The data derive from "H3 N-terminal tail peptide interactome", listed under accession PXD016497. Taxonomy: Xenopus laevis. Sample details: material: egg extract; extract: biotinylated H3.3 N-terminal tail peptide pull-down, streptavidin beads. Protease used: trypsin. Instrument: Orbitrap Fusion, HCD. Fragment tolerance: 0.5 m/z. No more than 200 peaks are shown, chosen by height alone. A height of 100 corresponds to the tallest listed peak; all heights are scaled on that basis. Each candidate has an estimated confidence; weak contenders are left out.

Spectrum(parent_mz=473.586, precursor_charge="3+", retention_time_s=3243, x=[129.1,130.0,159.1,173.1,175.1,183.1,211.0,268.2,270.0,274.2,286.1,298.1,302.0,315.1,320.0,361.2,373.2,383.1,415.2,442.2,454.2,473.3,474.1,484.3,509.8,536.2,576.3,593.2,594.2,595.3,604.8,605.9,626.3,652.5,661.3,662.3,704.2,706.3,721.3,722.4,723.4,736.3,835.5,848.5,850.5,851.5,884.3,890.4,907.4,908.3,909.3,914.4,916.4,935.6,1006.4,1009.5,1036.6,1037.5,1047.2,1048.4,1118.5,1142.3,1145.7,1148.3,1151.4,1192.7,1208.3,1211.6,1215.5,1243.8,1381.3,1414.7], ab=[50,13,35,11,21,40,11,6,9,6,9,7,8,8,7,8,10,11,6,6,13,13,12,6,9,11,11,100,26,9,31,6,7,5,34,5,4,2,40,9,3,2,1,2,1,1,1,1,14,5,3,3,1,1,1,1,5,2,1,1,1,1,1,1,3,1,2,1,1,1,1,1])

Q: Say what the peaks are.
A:
Imm-W: 159.1
y1: 175.1
a2: 183.1
b2: 211.0
b3: 268.2
y2: 274.2
y6 2+: 361.2
y3: 373.2
b4: 383.1
b8 2+: 442.2
y7 2+: 454.2
y8-H2O 2+: 509.8
y4: 536.2
y9 2+: 576.3
y5: 593.2
y5 isotope: 594.2
y10 2+: 604.8
y11-H2O 2+: 652.5
y11 2+: 661.3
y6: 721.3
y6 isotope: 722.4
y7: 907.4
y7 isotope: 908.3
y8: 1036.6
y8 isotope: 1037.5
y9: 1151.4

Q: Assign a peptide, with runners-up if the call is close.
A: PLGDEWKGYVVR - 0.99

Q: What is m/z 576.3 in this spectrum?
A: Assignment for m/z 576.3: y9 2+, i.e. the last 9 residues (DEWKGYVVR), charge 2+.

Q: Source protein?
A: Small ribosomal subunit protein eS6 (rps6, P39017), residues 40 to 51; number of other genes with the same peptide: 1.

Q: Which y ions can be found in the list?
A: y1, y2, y3, y4, y5, y6, y7, y8, y9, y10 and y11.

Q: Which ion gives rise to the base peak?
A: m/z 593.2: y5, the last 5 residues (GYVVR), charge 1+.